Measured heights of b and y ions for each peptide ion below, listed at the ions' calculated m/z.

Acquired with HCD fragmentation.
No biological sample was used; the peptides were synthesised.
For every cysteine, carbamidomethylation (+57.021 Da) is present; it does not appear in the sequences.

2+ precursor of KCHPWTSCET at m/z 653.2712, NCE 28
• 120.066:17 y1
• 249.108:10 y2
• 289.133:18 b2
• 405.689:4 b6 2+
• 409.139:17 y3
• 426.192:93 b3
• 449.205:8 b7 2+
• 496.171:11 y4
• 523.245:5 b4
• 529.221:30 b8 2+
• 593.742:100 b9 2+
• 597.218:14 y5
• 709.324:25 b5
• 783.298:5 y6
• 810.372:23 b6
• 880.351:58 y7
• 897.404:16 b7
• 1017.409:7 y8
• 1057.434:15 b8
• 1177.440:2 y9
• 1186.477:8 b9

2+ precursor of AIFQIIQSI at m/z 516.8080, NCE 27
• 132.102:46 y1
• 185.128:25 b2
• 219.134:100 y2
• 332.197:11 b3
• 347.193:19 y3
• 460.255:45 b4
• 573.340:70 b5
• 686.424:21 b6
• 701.419:7 y6
• 814.482:9 b7
• 901.514:12 b8

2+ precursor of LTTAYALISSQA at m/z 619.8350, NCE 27
• 215.139:45 b2
• 218.114:86 y2
• 305.146:57 y3
• 316.187:4 b3
• 387.224:15 b4
• 392.178:76 y4
• 505.262:66 y5
• 550.287:15 b5
• 618.346:41 y6
• 621.324:66 b6
• 689.383:22 y7
• 734.408:100 b7
• 847.492:28 b8
• 934.524:5 b9
• 1125.579:6 y11

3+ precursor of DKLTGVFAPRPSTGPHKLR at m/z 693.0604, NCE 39
• 175.119:81 y1
• 244.129:48 b2
• 258.145:27 b5 2+
• 288.203:11 y2
• 354.219:1 y6 2+
• 357.213:33 b3
• 416.298:6 y3
• 448.259:5 y8 2+
• 458.261:4 b4
• 496.785:15 y9 2+
• 515.282:3 b5
• 614.351:4 b6
• 623.362:19 y11 2+
• 658.881:17 y12 2+
• 707.431:8 y6
• 714.386:4 b14 2+
• 732.415:31 y13 2+
• 781.949:10 y14 2+
• 808.479:5 y7
• 810.460:59 y15 2+
• 860.984:100 y16 2+
• 895.511:8 y8
• 917.526:57 y17 2+
• 992.564:43 y9

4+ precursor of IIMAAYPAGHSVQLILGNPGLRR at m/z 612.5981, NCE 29
• 175.119:3 y1
• 227.175:26 b2
• 299.693:1 y5 2+
• 358.216:5 b3
• 498.309:1 y9 2+
• 500.290:3 b5
• 520.642:1 y14 3+
• 539.650:2 y15 3+
• 563.329:2 y16 3+
• 595.680:72 y17 3+
• 618.880:2 y11 2+
• 650.034:23 y18 3+
• 668.415:1 y12 2+
• 673.713:6 y19 3+
• 697.392:14 y20 3+
• 711.931:7 y13 2+
• 741.072:13 y21 3+
• 780.460:5 y14 2+
• 808.971:11 y15 2+
• 844.489:10 y16 2+
• 893.016:100 y17 2+
• 974.547:9 y18 2+
• 1010.066:6 y19 2+
• 1045.584:4 y20 2+

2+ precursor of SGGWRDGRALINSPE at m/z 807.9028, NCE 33
• 148.060:17 y1
• 245.113:100 y2
• 332.145:23 y3
• 528.770:9 b10 2+
• 585.312:11 b11 2+
• 642.334:20 b12 2+
• 659.290:38 b6
• 672.356:7 y6
• 685.850:25 b13 2+
• 734.376:11 b14 2+
• 743.393:57 y7
• 956.516:42 y9
• 1071.543:10 y10

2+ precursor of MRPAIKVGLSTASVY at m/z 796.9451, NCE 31
• 182.081:24 y1
• 281.150:19 y2
• 288.149:74 b2
• 456.239:100 b4
• 483.799:4 b9 2+
• 569.323:65 b5
• 569.329:65 y11 2+
• 577.839:11 b11 2+
• 604.848:6 y12 2+
• 613.358:15 b12 2+
• 656.874:37 b13 2+
• 697.418:42 b6
• 706.408:22 b14 2+
• 853.508:7 b8
• 966.592:12 b9
• 1024.567:3 y10
• 1053.624:6 b10
• 1225.708:8 b12
• 1305.741:5 y13
• 1312.741:4 b13

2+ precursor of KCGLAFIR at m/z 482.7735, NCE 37
• 175.119:22 y1
• 288.203:4 y2
• 289.133:5 b2
• 346.154:1 b3
• 418.726:1 y7 2+
• 435.271:8 y3
• 459.238:1 b4
• 506.309:16 y4
• 530.276:1 b5
• 619.393:7 y5
• 676.414:65 y6
• 836.445:100 y7

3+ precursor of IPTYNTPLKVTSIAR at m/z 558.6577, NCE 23
• 175.119:1 y1
• 211.144:13 b2
• 312.192:2 b3
• 387.745:1 y7 2+
• 446.272:6 y4
• 492.814:6 y9 2+
• 543.338:4 y10 2+
• 547.320:17 y5
• 564.327:4 b10 2+
• 600.359:9 y11 2+
• 614.850:1 b11 2+
• 646.388:12 y6
• 681.891:18 y12 2+
• 690.346:3 b6
• 732.414:83 y13 2+
• 774.483:2 y7
• 780.941:100 y14 2+
• 900.483:6 b8
• 984.620:4 y9

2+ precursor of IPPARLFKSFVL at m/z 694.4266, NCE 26
• 132.102:2 y1
• 211.144:23 b2
• 231.170:7 y2
• 379.234:4 b4
• 465.271:2 y4
• 505.811:2 b9 2+
• 579.345:13 b10 2+
• 589.358:6 y10 2+
• 593.366:3 y5
• 628.879:41 b11 2+
• 637.885:100 y11 2+
• 648.419:2 b6
• 795.488:5 b7
• 923.583:9 b8
• 1010.615:2 b9
• 1157.683:4 b10
• 1177.709:42 y10
• 1274.762:3 y11

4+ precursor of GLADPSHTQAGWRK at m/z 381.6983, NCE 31
• 147.113:88 y1
• 171.113:34 b2
• 373.209:9 y6 2+
• 389.872:42 y10 3+
• 492.262:47 y8 2+
• 535.778:41 y9 2+
• 541.262:4 b6
• 546.315:30 y4
• 584.305:100 y10 2+
• 617.352:34 y5
• 745.410:24 y6
• 846.458:30 y7

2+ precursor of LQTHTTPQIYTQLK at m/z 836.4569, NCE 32
• 147.113:27 y1
• 242.150:26 b2
• 260.197:28 y2
• 388.255:17 y3
• 454.235:17 b8 2+
• 480.257:12 b4
• 489.303:31 y4
• 581.304:22 b5
• 592.309:19 b10 2+
• 652.366:41 y5
• 665.362:28 y11 2+
• 682.352:28 b6
• 715.886:15 y12 2+
• 907.463:29 b8
• 990.562:100 y8
• 1020.547:22 b9
• 1091.609:52 y9
• 1183.611:10 b10
• 1192.657:56 y10
• 1284.658:11 b11
• 1329.716:24 y11
• 1412.717:11 b12
• 1430.764:21 y12

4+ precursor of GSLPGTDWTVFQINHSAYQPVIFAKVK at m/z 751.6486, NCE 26
• 145.061:2 b2
• 147.113:2 y1
• 246.181:2 y2
• 258.145:5 b3
• 296.694:1 y5 2+
• 353.237:3 y6 2+
• 355.198:2 b4
• 374.276:1 y3
• 412.219:1 b5
• 445.313:4 y4
• 451.297:25 y8 2+
• 515.326:1 y9 2+
• 592.382:14 y5
• 596.858:1 y10 2+
• 664.035:1 y17 3+
• 675.893:1 y12 2+
• 705.466:25 y6
• 730.741:2 y19 3+
• 744.422:3 y13 2+
• 792.767:3 y20 3+
• 801.444:2 y14 2+
• 804.534:4 y7
• 814.373:2 b8
• 857.986:2 y15 2+
• 864.792:1 y22 3+
• 883.799:3 y23 3+
• 901.587:26 y8
• 906.439:3 b17 2+
• 916.150:100 y24 3+
• 995.549:6 y17 2+
• 1045.083:3 y18 2+
• 1095.607:4 y19 2+
• 1188.647:3 y20 2+
• 1246.160:1 y21 2+

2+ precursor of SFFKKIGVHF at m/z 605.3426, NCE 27
• 166.086:98 y1
• 235.108:37 b2
• 303.145:42 y2
• 376.229:20 b6 2+
• 414.758:10 y7 2+
• 459.235:28 y4
• 522.803:100 b9 2+
• 572.319:13 y5
• 700.414:37 y6
• 828.509:29 y7
• 907.540:16 b8
• 975.577:26 y8